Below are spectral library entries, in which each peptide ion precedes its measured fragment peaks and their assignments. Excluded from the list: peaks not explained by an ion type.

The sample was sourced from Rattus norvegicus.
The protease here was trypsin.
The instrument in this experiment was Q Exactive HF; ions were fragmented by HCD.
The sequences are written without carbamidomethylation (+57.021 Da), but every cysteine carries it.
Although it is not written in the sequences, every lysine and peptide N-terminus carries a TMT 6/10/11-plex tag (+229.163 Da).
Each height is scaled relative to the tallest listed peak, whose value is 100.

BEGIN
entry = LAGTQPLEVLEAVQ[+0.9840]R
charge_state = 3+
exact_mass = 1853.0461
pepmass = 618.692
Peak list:
101.071   13 imm(Q) | 102.055   4 imm(E) | 175.119   14 y1 | 183.150   30 int. PL-CO | 211.144   18 int. PL | 230.171   12 intact tag |
243.134   4 int. LE | 304.162   3 y2 | 340.187   25 int. PLE | 343.255   7 b1 | 403.232   6 y3 | 414.293   10 b2 |
439.256   4 int. PLEV | 471.314   11 b3 | 474.268   18 y4 | 544.369   3 a4 | 554.353   16 b4-H2O | 572.362   22 b4 |
603.310   27 y5 | 672.428   9 a5 | 682.408   7 b5-H2O | 700.421   100 b5 | 716.396   34 y6 | 815.463   28 y7 |
910.566   3 b7 | 926.495   3 y8-H2O | 944.506   42 y8 | 1039.598   10 b8 | 1057.591   9 y9 | 1154.640   20 y10
END
Probability correct: 99%

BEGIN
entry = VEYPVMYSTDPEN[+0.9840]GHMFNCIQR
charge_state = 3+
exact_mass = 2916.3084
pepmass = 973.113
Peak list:
104.053   22 imm(M) | 110.072   12 imm(H) | 136.076   51 imm(Y) | 175.119   15 y1 | 195.089   7 int. GH | 199.108   6 int. PE-CO |
227.103   10 int. PE | 230.170   10 intact tag | 251.102   5 int. YS | 267.116   5 int. MY-CO | 295.111   4 int. MY | 301.245   5 a1 |
303.178   9 y2 | 310.115   5 int. N[+0.9840]GH | 329.238   11 b1 | 342.131   8 int. DPE | 399.151   5 int. PEN[+0.9840]G | 416.262   5 y3 |
458.282   26 b2 | 467.177   4 int. YSTD | 536.209   7 int. PEN[+0.9840]GH | 553.256   17 y8++ | 576.293   9 y4 | 581.767   19 y9++ |
593.352   6 a3 | 621.345   54 b3 | 630.771   6 y10-NH3++ | 639.281   33 y10++ | 667.256   5 int. PEN[+0.9840]GHM | 690.336   20 y5 |
694.796   5 y11-H2O++ | 703.801   6 y11++ | 704.306   7 y11++ iso1 | 718.400   6 b4 | 743.324   13 y12-H2O++ | 752.328   100 y12++ |
789.474   7 a5 | 809.845   5 y13++ | 817.467   77 b5 | 837.405   37 y6 | 920.511   6 a6 | 948.508   64 b6 |
967.114   4 precursor-H2O+++ | 968.445   34 y7 | 975.440   6 b15++ | 1105.508   11 y8 | 1111.571   18 b7 | 1162.527   23 y9 |
1198.605   8 b8 | 1277.553   24 y10 | 1406.602   7 y11 | 1414.679   55 b10 | 1503.650   35 y12 | 1618.675   6 y13 |
1640.781   4 b12
END
Probability correct: 99%

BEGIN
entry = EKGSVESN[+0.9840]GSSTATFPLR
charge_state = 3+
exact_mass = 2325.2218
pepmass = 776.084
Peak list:
120.082   12 imm(F) | 175.119   35 y1 | 230.171   54 intact tag | 359.213   10 b1 | 368.231   15 y3-NH3 | 385.259   9 y3 |
430.764   8 b4++ | 480.305   13 b5++ | 544.822   43 b6++ | 588.343   17 b7++ | 645.852   100 b8++ | 704.403   7 y6 |
770.417   39 precursor-NH3+++ | 805.457   9 y7 | 811.924   8 b12++ | 847.439   9 b13++ | 888.962   11 b14-H2O++ | 889.463   15 b14-H2O++ iso1 |
892.490   7 y8 | 962.489   10 y9-NH3 | 984.518   8 y17++ | 1036.545   64 y10 | 1151.571   13 y11 | 1367.659   7 y13
END
Probability correct: 99%